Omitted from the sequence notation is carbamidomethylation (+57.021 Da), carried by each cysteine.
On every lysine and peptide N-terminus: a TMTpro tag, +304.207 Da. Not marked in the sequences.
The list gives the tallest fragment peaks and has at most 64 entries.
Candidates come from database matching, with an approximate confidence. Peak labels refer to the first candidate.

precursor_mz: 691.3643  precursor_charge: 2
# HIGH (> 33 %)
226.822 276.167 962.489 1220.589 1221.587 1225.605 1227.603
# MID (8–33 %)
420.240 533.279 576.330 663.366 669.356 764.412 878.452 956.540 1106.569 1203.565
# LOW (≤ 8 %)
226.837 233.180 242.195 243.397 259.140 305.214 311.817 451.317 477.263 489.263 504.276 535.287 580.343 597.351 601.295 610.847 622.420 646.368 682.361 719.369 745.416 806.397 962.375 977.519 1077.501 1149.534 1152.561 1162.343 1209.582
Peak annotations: y2-NH3 at 259.14, y2 at 276.17, whole tag at 305.21, b1 at 420.24, b2 at 477.26, y4 at 504.28, b3 at 576.33, y5-NH3 at 601.30, b4 at 663.37, precursor-H2O^2 at 682.36, y6 at 719.37, b5 at 764.41, y7 at 806.40, b6 at 878.45, y9 at 962.49, b7 at 977.52, b8 at 1106.57
Interpretation: DGVSTNVETR (99%)
Modified residues: only the fixed ones
Calculated mass: 1380.7170 Da
Share of listed intensity explained: 35%
Bond coverage: 8 of 9
Protein match: VWFA domain-containing protein (Bd3132, Q6MIM2)
Position in protein: 270-279
Species: Bdellovibrio bacteriovorus
Measured neutral mass: 1380.714 Da
Order not fixed by the main ion series: T9-R10

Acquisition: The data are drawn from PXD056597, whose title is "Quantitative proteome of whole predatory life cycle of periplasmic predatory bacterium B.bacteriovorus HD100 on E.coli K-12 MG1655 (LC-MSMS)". The sample comes from Bdellovibrio bacteriovorus HD100. Conditions of this sample: strain: HD100 and K-12 MG1655; material: cell pellet; genotype: wild type; medium: Ca/HEPES buffer. Proteolysis: trypsin. Data acquired on Orbitrap Fusion Lumos.